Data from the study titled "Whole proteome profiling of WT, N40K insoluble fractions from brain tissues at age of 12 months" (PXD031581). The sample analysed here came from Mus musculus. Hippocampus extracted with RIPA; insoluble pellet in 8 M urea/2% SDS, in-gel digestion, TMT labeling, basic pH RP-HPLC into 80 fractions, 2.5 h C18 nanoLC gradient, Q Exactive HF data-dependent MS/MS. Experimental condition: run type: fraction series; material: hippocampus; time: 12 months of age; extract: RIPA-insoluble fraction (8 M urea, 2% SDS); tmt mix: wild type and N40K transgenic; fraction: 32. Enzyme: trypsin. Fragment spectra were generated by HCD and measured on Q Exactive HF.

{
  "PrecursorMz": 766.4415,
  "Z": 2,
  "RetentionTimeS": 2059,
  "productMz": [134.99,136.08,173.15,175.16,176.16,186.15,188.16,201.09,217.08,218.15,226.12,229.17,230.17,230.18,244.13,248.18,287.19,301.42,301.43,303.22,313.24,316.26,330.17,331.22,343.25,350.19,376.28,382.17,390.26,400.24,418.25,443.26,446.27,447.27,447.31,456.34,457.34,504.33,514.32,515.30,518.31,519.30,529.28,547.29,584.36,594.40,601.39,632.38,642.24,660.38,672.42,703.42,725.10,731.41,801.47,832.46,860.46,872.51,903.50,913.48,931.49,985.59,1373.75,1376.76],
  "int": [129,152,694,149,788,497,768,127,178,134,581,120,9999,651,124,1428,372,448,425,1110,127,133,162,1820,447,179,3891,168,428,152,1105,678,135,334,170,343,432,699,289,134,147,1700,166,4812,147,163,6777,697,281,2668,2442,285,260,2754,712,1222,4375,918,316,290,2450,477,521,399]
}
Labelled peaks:
376.28	y1 +K(tmt)
504.33	y2 +Q
601.39	y3 +P
672.42	y4 +A
801.47	y5 +E
872.51	y6 +A
985.59	y7 +L
331.22	b1 +(tmt)-T
418.25	b2 +S
547.29	b3 +E
660.38	b4 +L
731.41	b5 +A
860.46	b6 +E
931.49	b7 +A
584.36	y3-NH3
400.24	b2-H2O
529.28	b3-H2O
913.48	b7-H2O
303.22	a1
390.26	a2
519.30	a3
632.38	a4
703.42	a5
832.46	a6
903.50	a7
201.09	int AE
217.08	int SE
226.12	int PQ
330.17	int SEL
230.17	tag ion
Best candidate: (tmt)-TSELAEAPQK(tmt) (confidence 0.99)
PTMs: a TMT 6/10/11-plex tag on the N-terminus and a TMT 6/10/11-plex tag on K10 | Theoretical neutral mass: 1530.8659 Da | Precursor mass error: +1.7 ppm | Matched intensity: 81% | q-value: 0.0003 | Source protein: Girdin (Ccdc88a, Q5SNZ0) | Species: Mus musculus | Precursor neutral mass: 1530.868 Da | Order not fixed by the main ion series: none